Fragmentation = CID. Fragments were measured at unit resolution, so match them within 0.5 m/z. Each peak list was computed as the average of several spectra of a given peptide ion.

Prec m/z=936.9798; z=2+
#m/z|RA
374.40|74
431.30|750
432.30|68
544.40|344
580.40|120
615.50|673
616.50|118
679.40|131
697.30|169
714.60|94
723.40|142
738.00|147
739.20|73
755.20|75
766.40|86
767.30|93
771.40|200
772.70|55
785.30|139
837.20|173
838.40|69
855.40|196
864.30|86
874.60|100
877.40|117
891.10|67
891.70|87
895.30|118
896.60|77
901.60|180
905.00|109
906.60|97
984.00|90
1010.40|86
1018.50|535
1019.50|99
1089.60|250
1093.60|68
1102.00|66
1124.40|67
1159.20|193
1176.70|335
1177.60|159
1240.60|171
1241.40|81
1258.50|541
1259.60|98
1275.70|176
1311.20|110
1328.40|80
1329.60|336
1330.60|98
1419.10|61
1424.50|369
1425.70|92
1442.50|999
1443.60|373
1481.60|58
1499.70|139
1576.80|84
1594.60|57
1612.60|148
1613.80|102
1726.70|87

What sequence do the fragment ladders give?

For precursor m/z 936.9798 and charge 2+: neutral mass 1871.945 Da.

y series | from C-terminus | start H2O + H+ (19.018):
y? 374.40: +355.38 = a gap that this step does not resolve
y? 431.30: +56.90 = G
y? 544.40: +113.10 = L/I
y? 615.50: +71.10 = A
y? 714.60: +99.10 = V
y? 771.40: +56.80 = G
y? 1018.50: +247.10 = a gap that this step does not resolve
y? 1089.60: +71.10 = A
y? 1176.70: +87.10 = S
y? 1275.70: +99.00 = V
From: last y ion; to: whole peptide (MH+); difference: 597.25 = a gap that this step does not resolve

b series, N-terminal end first, starting from the mass of a proton (1.007):
b? 697.30: +696.29 = a gap that this step does not resolve
b? 855.40: +158.10 = a gap, perhaps A + S, or G + T
b? 1258.50: +403.10 = a gap that this step does not resolve
b? 1329.60: +71.10 = A
b? 1442.50: +112.90 = L/I
b? 1499.70: +57.20 = G
b? 1612.60: +112.90 = L/I
b? 1726.70: +114.10 = N
MH+ - H2O - last b ion: 128.24 = K/Q

Result: [gap 597.25]VSA[gap 247.10]GVALGLN(K/Q), incomplete where a mass is shown. L = Leu or Ile.

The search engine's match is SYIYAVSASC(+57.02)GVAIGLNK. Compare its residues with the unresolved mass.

597.25: SYIYA, 597.280 by calculation
247.10: SC(+57.02), 247.063 by calculation
Total: 1871.945 Da calculated, 1871.945 Da from the precursor.

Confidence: 99%
Fragment ions: 374.40 = y3+, 431.30 = y4+, 544.40 = y5+, 615.50 = y6+, 714.60 = y7+, 771.40 = y8+, 1018.50 = y10+, 1089.60 = y11+, 1176.70 = y12+, 1275.70 = y13+, 755.20 = y15++, 697.30 = b6+, 855.40 = b8+, 1258.50 = b12+, 1329.60 = b13+, 1442.50 = b14+, 1499.70 = b15+, 1612.60 = b16+, 1726.70 = b17+, 679.40 = b6-H2O+, 766.40 = b7-H2O+, 837.20 = b8-H2O+, 1240.60 = b12-H2O+, 1481.60 = b15-H2O+, 1594.60 = b16-H2O+, 432.30 = y4+ iso1, 616.50 = y6+ iso1, 1019.50 = y10+ iso1, 1177.60 = y12+ iso1, 1241.40 = b12-H2O+ iso1, 1259.60 = b12+ iso1, 1330.60 = b13+ iso1, 1443.60 = b14+ iso1